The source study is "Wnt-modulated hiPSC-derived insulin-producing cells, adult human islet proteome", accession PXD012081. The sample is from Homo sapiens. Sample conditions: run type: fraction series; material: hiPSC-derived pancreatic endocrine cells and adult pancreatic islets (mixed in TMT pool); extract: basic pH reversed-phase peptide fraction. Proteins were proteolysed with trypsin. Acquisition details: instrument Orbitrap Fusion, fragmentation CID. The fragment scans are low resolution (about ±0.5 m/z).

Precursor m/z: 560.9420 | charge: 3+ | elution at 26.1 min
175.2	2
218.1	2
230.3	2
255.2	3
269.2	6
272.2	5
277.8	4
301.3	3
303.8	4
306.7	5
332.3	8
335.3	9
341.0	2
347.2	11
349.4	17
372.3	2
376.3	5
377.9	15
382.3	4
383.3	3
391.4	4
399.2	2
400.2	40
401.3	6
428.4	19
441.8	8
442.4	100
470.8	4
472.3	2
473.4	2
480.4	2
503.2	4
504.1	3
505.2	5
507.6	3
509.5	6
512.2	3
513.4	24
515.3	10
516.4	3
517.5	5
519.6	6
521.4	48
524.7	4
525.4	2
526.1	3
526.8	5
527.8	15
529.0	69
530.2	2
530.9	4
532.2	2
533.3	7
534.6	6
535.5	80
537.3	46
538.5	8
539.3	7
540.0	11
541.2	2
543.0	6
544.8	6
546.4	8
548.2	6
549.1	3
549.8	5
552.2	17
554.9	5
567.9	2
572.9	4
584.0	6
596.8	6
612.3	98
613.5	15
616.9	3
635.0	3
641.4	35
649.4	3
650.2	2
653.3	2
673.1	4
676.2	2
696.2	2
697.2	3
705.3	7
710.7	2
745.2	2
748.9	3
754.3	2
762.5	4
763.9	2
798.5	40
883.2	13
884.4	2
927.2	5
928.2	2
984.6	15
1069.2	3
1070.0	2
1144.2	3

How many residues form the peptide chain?
It has 12 residues.

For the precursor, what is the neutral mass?
From (m/z − 1.00728) × 3 we get 1679.804 Da.

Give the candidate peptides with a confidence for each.
1. [TMT6plex]-AVHC[Carbamidomethyl]GEWPDQPR, probability 0.99

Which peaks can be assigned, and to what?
{"175.2": "y1", "272.2": "y2", "301.3": "b1", "349.4": "b4 2+", "372.3": "a2", "377.9": "b5 2+", "400.2": "y3", "401.3": "y3 13C", "442.4": "b6 2+", "515.3": "y4", "516.4": "y4 13C", "535.5": "b7 2+", "537.3": "b3", "538.5": "b3 13C", "572.9": "y9 2+", "584.0": "b8 2+", "612.3": "y5", "613.5": "y5 13C", "641.4": "y10 2+ or b9 2+", "705.3": "b10 2+", "798.5": "y6", "984.6": "y8"}

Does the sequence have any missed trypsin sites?
The peptide contains none.

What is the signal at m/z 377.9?
Assignment for m/z 377.9: b5 2+, i.e. the first 5 residues (AVHCG), charge 2+.

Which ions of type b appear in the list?
b1, b3, b4, b5, b6, b7, b8 and b10.